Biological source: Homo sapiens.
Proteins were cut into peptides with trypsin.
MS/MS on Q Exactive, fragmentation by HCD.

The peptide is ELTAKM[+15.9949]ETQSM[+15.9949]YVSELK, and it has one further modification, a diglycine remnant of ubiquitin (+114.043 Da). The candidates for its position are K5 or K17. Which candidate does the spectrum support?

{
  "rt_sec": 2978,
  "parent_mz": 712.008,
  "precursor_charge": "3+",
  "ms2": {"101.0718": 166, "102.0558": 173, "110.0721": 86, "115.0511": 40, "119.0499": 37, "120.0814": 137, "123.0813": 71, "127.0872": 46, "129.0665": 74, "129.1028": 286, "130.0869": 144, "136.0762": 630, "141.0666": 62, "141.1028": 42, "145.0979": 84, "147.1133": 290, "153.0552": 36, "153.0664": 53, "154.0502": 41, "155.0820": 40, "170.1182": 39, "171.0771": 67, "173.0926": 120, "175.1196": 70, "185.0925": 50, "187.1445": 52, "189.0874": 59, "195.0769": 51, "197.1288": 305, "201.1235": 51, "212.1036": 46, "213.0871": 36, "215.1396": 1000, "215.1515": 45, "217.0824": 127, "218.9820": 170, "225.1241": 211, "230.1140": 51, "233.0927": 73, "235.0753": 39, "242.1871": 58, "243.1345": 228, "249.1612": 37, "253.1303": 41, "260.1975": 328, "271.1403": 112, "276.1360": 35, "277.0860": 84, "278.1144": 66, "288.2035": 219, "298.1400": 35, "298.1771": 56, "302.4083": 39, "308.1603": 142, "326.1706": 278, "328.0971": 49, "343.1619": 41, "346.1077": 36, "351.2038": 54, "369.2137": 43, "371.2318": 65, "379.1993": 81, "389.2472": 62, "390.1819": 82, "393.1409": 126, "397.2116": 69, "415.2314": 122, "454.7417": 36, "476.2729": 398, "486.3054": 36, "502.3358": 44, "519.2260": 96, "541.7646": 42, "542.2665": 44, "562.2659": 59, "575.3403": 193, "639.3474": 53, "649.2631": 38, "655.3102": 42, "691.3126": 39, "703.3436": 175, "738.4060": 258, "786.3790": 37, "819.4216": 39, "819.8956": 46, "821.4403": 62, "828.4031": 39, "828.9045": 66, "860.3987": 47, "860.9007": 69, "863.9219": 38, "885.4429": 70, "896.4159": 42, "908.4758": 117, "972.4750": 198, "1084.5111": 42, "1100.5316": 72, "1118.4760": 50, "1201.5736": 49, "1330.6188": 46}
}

Placement on K5 fits y1 at 147.1133, y2 at 260.1975 and y4 at 476.2729; placement on K17 does not. Localized to K5: ELTAK[+114.0429]M[+15.9949]ETQSM[+15.9949]YVSELK.

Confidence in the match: confident, 99%
Annotated peaks: 147.11 y1 +K | 260.20 y2 +L | 476.27 y4 +SE | 575.34 y5 +V | 738.41 y6 +Y | 885.44 y7 +M[+15.9949] | 972.48 y8 +S | 1100.53 y9 +Q | 1201.57 y10 +T | 1330.62 y11 +E | 860.40 y13 2+ +K[+114.0429]M[+15.9949] | 243.13 b2 +EL | 129.10 y1-H2O | 130.09 y1-NH3 | 242.19 y2-H2O | 371.23 y3-H2O | 821.44 y7-CH4SO | 908.48 y8-CH4SO | 541.76 y9-H2O 2+ | 828.40 y13-CH4SO 2+ | 225.12 b2-H2O | 326.17 b3-H2O | 397.21 b4-H2O | 639.35 b5-H2O | 786.38 b6-H2O | 102.06 a1 | 215.14 a2 | 145.10 int. TA-CO | 155.08 int. TA-H2O | 173.09 int. TA | 189.09 int. SE-CO | 212.10 int. TQ-H2O | 217.08 int. SE | 230.11 int. TQ | 235.08 int. SM[+15.9949] | 277.09 int. M[+15.9949]E | 390.18 int. K[+114.0429]M[+15.9949] | 415.23 int. TAK[+114.0429] | 519.23 int. K[+114.0429]M[+15.9949]E | 562.27 int. TAK[+114.0429]M[+15.9949] | 101.07 immonium Q | 136.08 immonium Y | 542.27 y9-H2O 2+ isotope | 828.90 y13-CH4SO 2+ isotope | 860.90 y13 2+ isotope